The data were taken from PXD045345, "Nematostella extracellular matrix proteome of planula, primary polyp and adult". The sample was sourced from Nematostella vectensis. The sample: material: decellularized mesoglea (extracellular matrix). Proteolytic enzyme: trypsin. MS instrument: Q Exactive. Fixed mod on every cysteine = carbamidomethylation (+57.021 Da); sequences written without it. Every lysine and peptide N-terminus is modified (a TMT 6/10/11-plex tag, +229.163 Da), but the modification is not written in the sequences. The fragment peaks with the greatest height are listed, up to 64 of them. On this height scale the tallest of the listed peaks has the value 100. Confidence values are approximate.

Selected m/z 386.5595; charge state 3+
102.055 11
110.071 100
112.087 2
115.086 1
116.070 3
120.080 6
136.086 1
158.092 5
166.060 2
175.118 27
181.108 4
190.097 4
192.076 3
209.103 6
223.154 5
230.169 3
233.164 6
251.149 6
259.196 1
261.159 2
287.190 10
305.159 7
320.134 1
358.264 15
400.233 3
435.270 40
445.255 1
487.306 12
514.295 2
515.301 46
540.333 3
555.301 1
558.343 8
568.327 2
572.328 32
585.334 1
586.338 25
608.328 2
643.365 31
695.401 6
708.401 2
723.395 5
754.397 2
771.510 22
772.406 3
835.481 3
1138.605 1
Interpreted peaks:
  102.055 imm E
  110.071 imm H
  112.087 imm R-NH3
  120.080 imm F
  158.092 y1-NH3
  175.118 y1
  181.108 internal AH-CO
  209.103 internal AH
  223.154 internal HL-CO
  230.169 tag ion
  233.164 internal LF-CO
  251.149 internal HL
  259.196 a1
  261.159 internal LF
  287.190 b1
  305.159 y2-NH3
  358.264 a2
  435.270 y3
  487.306 a3
  515.301 b3
  555.301 y4-NH3
  558.343 a4
  568.327 b4-H2O
  572.328 y4
  586.338 b4
  643.365 y5
  695.401 a5
  723.395 b5
  754.397 y6-H2O
  772.406 y6
What it could be:
1. GVEAHLFR | 0.99
Modified residues: only the fixed ones
Formula: C50[13C]4H85N14[15N]O13
Precursor error: +0.9 ppm
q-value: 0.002
Protein match: PH domain-containing protein (NEMVEDRAFT_v1g224473, A7TAE6)
Species: Nematostella vectensis
Residues the ladder does not order: L6-F7